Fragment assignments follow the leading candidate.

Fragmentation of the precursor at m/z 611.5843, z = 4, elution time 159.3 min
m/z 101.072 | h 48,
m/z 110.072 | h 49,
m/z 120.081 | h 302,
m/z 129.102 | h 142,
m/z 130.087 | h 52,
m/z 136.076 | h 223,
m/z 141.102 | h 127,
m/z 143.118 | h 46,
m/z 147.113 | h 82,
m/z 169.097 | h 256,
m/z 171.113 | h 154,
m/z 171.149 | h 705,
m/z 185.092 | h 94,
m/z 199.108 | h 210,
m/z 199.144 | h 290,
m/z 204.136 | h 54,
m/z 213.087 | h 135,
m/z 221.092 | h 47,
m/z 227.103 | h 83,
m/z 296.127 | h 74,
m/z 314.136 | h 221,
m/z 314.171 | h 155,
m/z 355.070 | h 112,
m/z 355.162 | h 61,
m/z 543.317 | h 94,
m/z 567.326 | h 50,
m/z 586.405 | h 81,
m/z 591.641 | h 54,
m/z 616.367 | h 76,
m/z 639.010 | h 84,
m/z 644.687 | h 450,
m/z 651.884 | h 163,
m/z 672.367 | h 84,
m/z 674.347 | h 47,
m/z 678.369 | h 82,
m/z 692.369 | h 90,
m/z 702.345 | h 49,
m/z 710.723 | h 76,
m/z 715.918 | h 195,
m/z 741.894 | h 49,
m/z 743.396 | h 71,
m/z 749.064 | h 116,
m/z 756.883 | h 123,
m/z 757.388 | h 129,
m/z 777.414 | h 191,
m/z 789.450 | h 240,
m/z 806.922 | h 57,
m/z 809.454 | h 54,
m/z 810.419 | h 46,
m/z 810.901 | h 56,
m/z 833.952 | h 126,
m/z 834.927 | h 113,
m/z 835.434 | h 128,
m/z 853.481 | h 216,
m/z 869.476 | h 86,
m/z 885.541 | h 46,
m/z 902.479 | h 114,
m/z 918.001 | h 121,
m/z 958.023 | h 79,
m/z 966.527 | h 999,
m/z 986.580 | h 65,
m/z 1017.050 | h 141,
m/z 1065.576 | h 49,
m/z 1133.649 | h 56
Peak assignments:
* 101.072 = Q immonium
* 120.081 = F immonium
* 129.102 = y1-18
* 130.087 = y1-17
* 143.118 = internal VA-28
* 147.113 = y1
* 171.113 = internal VA
* 171.149 = a2
* 185.092 = internal DP-28
* 199.108 = internal PT
* 199.144 = b2
* 213.087 = internal DP
* 227.103 = internal PE
* 296.127 = internal DPT-18
* 314.136 = internal DPT
* 314.171 = b3
* 355.162 = internal PEQ
* 586.405 = y5
* 616.367 = y10(2+)
* 644.687 = y16(3+)
* 651.884 = y11(2+)
* 678.369 = y17(3+)
* 710.723 = y18(3+)
* 715.918 = y12(2+)
* 749.064 = y19(3+)
* 789.450 = y13(2+)
* 853.481 = y14(2+)
* 918.001 = y15(2+)
* 966.527 = y16(2+)
* 1017.050 = y17(2+)
* 1065.576 = y18(2+)
Possible sequences:
1. VVDPTPEQFQAFRNEVAVLRK	99%
Modifications: none
Elemental formula: C110H175N31O32
Theoretical neutral mass: 2442.3019 Da
Measured neutral mass: 2442.308 Da
Order not fixed by the main ion series: F12-V16, A17-R20

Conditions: The specimen is from Homo sapiens. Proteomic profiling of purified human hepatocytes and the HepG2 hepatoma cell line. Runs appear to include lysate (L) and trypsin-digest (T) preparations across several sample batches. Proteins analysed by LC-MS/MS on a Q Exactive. Experimental condition: method: Q Exactive, LC-MS/MS. Cleaved with trypsin. For these spectra the fragmentation method was HCD.